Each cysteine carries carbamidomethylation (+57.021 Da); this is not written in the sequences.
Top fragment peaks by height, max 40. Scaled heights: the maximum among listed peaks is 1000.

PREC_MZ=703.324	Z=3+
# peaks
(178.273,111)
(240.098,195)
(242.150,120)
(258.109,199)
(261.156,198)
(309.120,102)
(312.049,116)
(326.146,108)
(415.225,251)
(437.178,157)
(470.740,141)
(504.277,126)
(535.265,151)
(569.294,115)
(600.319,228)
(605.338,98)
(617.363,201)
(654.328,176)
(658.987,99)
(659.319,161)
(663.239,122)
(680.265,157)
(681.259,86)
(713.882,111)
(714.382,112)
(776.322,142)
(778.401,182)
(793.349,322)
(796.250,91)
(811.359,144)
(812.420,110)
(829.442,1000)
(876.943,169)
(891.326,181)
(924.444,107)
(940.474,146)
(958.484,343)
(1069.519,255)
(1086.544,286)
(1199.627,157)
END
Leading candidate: EQS[Phospho]QENILQEPDLKDNK
Confidence: 0.99
Not ruled out: none found
Modified residues: phosphorylation on S3
Chemical formula: C84H139N24O37P
Calculated monoisotopic mass: 2106.9471 Da
Share of listed intensity explained: 73%
Backbone bonds with an ion: 11 of 16
Precursor neutral mass: 2106.950 Da
Order not shown by the fragments: E1-Q2, S3-Q4, P11-D12, K14-D15, N16-K17
Annotated peaks: 829.44 y7, 958.48 y8, 1086.54 y9, 1069.52 y9-NH3, 415.23 y7²⁺, 600.32 y10²⁺, 617.36 y5, 258.11 b2, 261.16 y2, 240.10 b2-H2O, 778.40 y13²⁺, 891.33 b7-H2O, 876.94 y15-H3PO4²⁺, 1199.63 y10, 535.27 y9-NH3²⁺, 940.47 y8-H2O, 811.36 b7-H3PO4, 470.74 y8-H2O²⁺, 504.28 y4, 242.15 int(LQ), 569.29 int(PDLKD), 714.38 y6-H2O, 713.88 y12²⁺, 812.42 y7-NH3, 924.44 b8-H3PO4, 796.25 b6

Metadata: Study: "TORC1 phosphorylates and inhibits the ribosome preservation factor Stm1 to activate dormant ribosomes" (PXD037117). The study covers Saccharomyces cerevisiae and Homo sapiens. Conditions of this sample: extract: phosphopeptides (Fe(III)-IMAC enrichment). Data were collected on Orbitrap Fusion Lumos.